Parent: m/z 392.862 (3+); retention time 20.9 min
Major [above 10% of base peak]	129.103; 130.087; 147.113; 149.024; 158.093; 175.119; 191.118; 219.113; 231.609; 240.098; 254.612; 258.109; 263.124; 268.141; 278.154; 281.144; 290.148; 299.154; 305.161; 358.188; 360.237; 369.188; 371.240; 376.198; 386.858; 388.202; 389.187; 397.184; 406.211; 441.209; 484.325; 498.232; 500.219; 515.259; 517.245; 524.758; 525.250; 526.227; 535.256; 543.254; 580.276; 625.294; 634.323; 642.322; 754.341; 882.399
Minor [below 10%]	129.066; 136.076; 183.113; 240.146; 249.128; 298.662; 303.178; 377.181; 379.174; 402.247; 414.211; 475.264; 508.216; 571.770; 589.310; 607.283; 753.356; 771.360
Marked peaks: 147.113 y1, 278.154 y2, 406.211 y3, 535.256 y4, 634.323 y5, 524.758 y8^2+, 414.211 b3, 543.254 b4, 642.322 b5, 771.360 b6, 129.103 y1-H2O, 130.087 y1-NH3, 388.202 y3-H2O, 389.187 y3-NH3, 517.245 y4-H2O, 268.141 b2-NH3, 397.184 b3-NH3, 526.227 b4-NH3, 263.124 b4-H2O^2+, 625.294 b5-NH3, 753.356 b6-H2O, 754.341 b6-NH3, 377.181 b6-H2O^2+, 882.399 b7-NH3, 441.209 b7-H2O^2+, 515.259 a4, 386.858 precursor-H2O^3+, 240.098 int EQ-H2O, 258.109 int EQ
What it could be:
* QREEVEQMK: 99%
Modifications: none; Elemental formula: C47H81N15O18S; Intensity explained: 61%; Protein: Hsp70-binding protein 1 (HSPBP1, Q9NZL4); Species: Homo sapiens; Order not shown by the fragments: R2-E3

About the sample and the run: The biological source of the sample is Homo sapiens. The method of fragmentation was HCD.